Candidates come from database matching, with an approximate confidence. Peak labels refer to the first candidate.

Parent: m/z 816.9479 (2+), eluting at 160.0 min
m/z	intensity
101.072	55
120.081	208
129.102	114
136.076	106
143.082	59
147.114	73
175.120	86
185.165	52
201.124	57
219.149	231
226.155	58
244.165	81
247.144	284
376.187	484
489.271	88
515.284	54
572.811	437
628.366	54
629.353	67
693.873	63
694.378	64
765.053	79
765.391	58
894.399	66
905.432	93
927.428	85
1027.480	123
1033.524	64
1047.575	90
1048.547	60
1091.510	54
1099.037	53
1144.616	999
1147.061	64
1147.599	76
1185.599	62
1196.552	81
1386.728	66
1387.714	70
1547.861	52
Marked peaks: {"175.120": "y1+ +R", "1144.616": "y11+", "572.811": "y11++", "629.353": "y12++ +L", "1386.728": "y13+ +E", "693.873": "y13++", "247.144": "b2+ +FV", "376.187": "b3+ +E", "489.271": "b4+ +L", "515.284": "y10-H2O++", "219.149": "a2+", "201.124": "int VT", "120.081": "imm F", "694.378": "y13++ isotope"}
Putative IDs:
#1 FVELPGAEMGKVTVR | high
Formula: C73H121N19O21S; Monoisotopic mass: 1631.8705 Da; Mass error: +6.6 ppm; Share of listed intensity explained: 63%; Protein match: Bifunctional glutamate/proline--tRNA ligase (EPRS1, P07814); Protein positions: 187-201; Taxon: Homo sapiens

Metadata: Species: Homo sapiens. Sample conditions: strain: HCC1143; material: cells; extract: HLA class I bound peptides (immunoprecipitation); method: Q Exactive. Frag. method: HCD.